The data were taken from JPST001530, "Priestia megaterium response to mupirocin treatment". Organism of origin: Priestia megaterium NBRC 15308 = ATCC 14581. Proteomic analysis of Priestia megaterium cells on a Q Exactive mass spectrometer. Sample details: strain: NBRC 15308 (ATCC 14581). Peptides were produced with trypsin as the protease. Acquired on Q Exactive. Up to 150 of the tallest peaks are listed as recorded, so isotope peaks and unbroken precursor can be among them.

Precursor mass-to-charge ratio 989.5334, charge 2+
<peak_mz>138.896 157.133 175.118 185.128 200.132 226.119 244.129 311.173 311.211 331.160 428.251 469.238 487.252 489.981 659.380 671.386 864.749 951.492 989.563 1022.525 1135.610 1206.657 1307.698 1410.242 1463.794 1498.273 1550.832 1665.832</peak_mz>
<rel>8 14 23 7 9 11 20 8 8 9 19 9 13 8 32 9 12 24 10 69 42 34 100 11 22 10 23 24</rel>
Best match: ALKDSGVTAIAYETVAVNR
Probability correct: 99%
Modified residues: none
Elemental formula: C86H144N24O29
Monoisotopic mass: 1977.0531 Da
Mass error: -0.4 ppm
Bond coverage: 11 of 18
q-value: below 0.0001
Protein's organism: Priestia megaterium
Matched peaks: 175.118 y1, 659.380 y6, 951.492 y8, 1022.525 y9, 1135.610 y10, 1206.657 y11, 1307.698 y12, 1463.794 y14, 1550.832 y15, 1665.832 y16, 185.128 b2, 428.251 b4, 671.386 b7, 157.133 a2, 244.129 internal KD, 331.160 internal KDS